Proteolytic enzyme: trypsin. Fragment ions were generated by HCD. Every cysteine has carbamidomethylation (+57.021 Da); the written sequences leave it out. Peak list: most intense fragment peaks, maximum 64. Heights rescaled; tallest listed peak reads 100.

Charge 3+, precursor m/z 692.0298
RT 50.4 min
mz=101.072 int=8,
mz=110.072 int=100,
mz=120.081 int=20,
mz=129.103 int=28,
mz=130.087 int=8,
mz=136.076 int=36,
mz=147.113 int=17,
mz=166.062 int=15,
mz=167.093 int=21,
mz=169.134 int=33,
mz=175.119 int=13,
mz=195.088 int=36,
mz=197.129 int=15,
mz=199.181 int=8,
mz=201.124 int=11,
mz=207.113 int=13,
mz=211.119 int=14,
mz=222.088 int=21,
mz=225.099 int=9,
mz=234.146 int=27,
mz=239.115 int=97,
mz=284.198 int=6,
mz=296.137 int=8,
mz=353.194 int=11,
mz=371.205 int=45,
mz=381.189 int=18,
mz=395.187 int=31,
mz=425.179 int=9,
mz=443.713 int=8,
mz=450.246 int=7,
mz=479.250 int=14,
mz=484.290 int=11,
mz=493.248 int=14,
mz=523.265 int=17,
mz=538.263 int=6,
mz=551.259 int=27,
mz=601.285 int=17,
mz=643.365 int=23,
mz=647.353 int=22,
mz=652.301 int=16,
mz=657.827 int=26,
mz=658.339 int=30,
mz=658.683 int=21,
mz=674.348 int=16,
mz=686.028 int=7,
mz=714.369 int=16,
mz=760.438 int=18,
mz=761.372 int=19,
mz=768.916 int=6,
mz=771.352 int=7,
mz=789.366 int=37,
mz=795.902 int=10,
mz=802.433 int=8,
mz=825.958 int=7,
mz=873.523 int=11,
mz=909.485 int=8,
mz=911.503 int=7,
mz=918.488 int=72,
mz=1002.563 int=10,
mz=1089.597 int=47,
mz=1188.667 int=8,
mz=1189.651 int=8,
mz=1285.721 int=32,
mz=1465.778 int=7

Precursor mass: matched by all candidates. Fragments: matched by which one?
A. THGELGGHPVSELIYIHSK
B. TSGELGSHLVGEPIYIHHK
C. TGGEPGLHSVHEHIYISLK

Select A (THGELGGHPVSELIYIHSK).

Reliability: secure
Fragment annotation: immonium H 110.072 | y1-H2O 129.103 | y1-NH3 130.087 | immonium Y 136.076 | y1 147.113 | HG-CO internal 167.093 | PV-CO internal 169.134 | HG internal 195.088 | PV internal 197.129 | a2 211.119 | HS internal 225.099 | y2 234.146 | b2 239.115 | b3 296.137 | y3-H2O 353.194 | y3 371.205 | b8 2+ 395.187 | b4 425.179 | b9 2+ 443.713 | y4 484.290 | b10 2+ 493.248 | b5 538.263 | b12 2+ 601.285 | y11 2+ 643.365 | y5 647.353 | b7 652.301 | b13 2+ 657.827 | parent-H2O 3+ 686.028 | b14 2+ 714.369 | y6 760.438 | a8 761.372 | y14 2+ 768.916 | b8-H2O 771.352 | b8 789.366 | b15 2+ 795.902 | y7 873.523 | y17-H2O 2+ 909.485 | y17 2+ 918.488 | y8 1002.563 | y9 1089.597 | y10 1188.667 | y11 1285.721